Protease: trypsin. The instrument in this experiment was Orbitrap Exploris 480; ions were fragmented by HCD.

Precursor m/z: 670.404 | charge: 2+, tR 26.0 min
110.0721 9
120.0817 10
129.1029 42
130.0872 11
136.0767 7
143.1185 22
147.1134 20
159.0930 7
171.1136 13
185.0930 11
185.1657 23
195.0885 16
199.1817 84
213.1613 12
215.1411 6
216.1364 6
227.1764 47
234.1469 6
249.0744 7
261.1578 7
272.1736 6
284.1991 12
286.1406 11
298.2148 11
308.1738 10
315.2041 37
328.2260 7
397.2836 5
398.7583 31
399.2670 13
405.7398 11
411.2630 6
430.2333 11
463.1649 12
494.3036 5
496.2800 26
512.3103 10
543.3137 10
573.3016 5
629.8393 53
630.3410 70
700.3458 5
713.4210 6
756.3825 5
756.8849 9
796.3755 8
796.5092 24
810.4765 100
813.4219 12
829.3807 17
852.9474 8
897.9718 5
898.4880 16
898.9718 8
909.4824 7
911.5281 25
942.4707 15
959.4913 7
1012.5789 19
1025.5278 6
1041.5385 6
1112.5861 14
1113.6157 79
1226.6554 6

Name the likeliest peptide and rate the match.
IITTTPGIIDPAK (90%)

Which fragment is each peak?
129.10 = y1-H2O, 130.09 = y1-NH3, 143.12 = GI-CO internal, 147.11 = y1, 171.11 = GI internal, 199.18 = a2, 215.14 = IT internal, 227.18 = b2, 284.20 = GII internal, 315.20 = y3, 328.23 = b3, 405.74 = y8^2, 411.26 = b4-H2O, 430.23 = y4, 496.28 = PGIID internal, 512.31 = b5-H2O, 543.31 = y5, 713.42 = y7, 810.48 = y8, 911.53 = y9, 1012.58 = y10, 1113.62 = y11

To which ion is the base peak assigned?
For m/z 810.4765, the assignment is y8: the last 8 residues (PGIIDPAK), charge 1+.